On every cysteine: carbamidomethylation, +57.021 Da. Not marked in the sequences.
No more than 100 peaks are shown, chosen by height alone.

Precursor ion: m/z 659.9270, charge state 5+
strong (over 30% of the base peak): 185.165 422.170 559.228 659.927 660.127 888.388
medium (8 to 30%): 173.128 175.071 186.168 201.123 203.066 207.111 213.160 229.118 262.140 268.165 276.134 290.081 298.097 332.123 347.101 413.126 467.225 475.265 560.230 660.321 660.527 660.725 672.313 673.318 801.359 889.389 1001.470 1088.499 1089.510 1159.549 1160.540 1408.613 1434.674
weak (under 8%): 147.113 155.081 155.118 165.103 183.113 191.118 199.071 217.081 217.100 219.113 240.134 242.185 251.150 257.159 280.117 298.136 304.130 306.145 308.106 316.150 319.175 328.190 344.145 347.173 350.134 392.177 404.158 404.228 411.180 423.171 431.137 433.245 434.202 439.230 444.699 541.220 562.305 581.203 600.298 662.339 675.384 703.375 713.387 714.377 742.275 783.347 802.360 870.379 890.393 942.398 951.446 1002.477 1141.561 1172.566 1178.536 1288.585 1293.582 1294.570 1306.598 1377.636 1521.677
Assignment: VLDSFCEGLKQLDDLKGAFASLSELHCDK
How sure: confident, 99%
Also possible: nothing close
Modified residues: only the fixed ones
Molecular formula: C143H227N37O48S2
Theoretical neutral mass: 3294.5901 Da
Intensity explained: 79%
Cleavages seen: 15 of 28
Protein: Hemoglobin fetal subunit beta (P02081)
Residues: 66-94
Species: Bos taurus
Observed mass: 3294.599 Da
Order taken from the database: V1-L2, S4-K16
Fragment ions: 147.113 is y1; 173.128 is int SL-28; 175.071 is int DS-28; 183.113 is int SL-18; 185.165 is a2; 186.168 is a2 isotope; 191.118 is int AF-28; 199.071 is int SE-18; 201.123 is int SL; 203.066 is int DS; 213.160 is b2; 217.081 is int SE; 219.113 is int AF; 229.118 is int LD; 242.185 is int LK; 251.150 is int LH; 257.159 is int KQ; 262.140 is y2; 276.134 is int GAF; 280.117 is y4^2+; 290.081 is int CE; 298.097 is int HC; 306.145 is int FAS; 308.106 is int FC; 316.150 is int LDS; 328.190 is b3; 332.123 is int DSF-18; 344.145 is int LDD; 347.101 is int CEG; 347.173 is int GAFA; 350.134 is int DSF; 392.177 is y6-18^2+; 404.158 is y3-18; 404.228 is int KGAF; 411.180 is int LHC; 413.126 is int HCD; 422.170 is y3; 423.171 is y3 isotope; 444.699 is y7^2+; 467.225 is int SELH; 541.220 is y4-18; 559.228 is y4; 560.230 is y4 isotope; 659.927 is precursor^5+; 660.127 is precursor^5+ isotope; 672.313 is y5; 673.318 is y5 isotope; 783.347 is y6-18; 801.359 is y6; 802.360 is y6 isotope; 870.379 is y7-18; 888.388 is y7; 889.389 is y7 isotope; 890.393 is y7 2nd isotope; 1001.470 is y8; 1002.477 is y8 isotope; 1088.499 is y9; 1089.510 is y9 isotope; 1159.549 is y10; 1288.585 is y11-18; 1306.598 is y11; 1377.636 is y12; 1434.674 is y13

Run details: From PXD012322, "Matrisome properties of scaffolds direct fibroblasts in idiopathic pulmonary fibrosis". Taxon: Homo sapiens. Lyophilized scaffold slices homogenized in 8 M urea, reduced, alkylated, trypsin digested, desalted on C18 or SOLA-SPE; 1 µg peptides on 25 cm EASY-spray column, EASY-nLC 1000, 60 min gradient, Q Exactive Plus top-15 DDA. Sample details: clinical group: healthy. Enzyme used for proteolysis: trypsin. Fragmentation: HCD.